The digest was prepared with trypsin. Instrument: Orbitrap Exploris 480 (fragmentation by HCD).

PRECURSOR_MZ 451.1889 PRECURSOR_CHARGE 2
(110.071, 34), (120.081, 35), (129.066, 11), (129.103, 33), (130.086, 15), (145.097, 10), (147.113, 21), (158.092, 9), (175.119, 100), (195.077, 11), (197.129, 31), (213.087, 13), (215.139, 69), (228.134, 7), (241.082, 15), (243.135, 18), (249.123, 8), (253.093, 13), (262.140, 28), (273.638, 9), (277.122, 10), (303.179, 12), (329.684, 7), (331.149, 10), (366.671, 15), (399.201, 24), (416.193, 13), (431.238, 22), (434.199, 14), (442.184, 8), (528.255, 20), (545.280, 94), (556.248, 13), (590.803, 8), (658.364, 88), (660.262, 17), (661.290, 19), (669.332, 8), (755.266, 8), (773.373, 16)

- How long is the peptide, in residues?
  7 residues long.

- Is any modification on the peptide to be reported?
  Yes. On the peptide: cyclisation to pyroglutamate on the N-terminus.

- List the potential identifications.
  (-17.03)-QEDFHDK
Est. probability: 99%

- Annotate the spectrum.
  147.113 y1, 262.140 y2, 399.201 y3, 273.638 y4++, 661.290 y5, 331.149 y5++, 241.082 b2, 755.266 b6, 129.103 y1-H2O, 130.086 y1-NH3, 528.255 y4-H2O, 213.087 a2, 442.184 parent-H2O++, 110.071 imm H, 120.081 imm F

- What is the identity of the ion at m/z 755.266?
  The peak at m/z 755.266 belongs to b6, i.e. the first 6 residues (QEDFHD), charge 1+.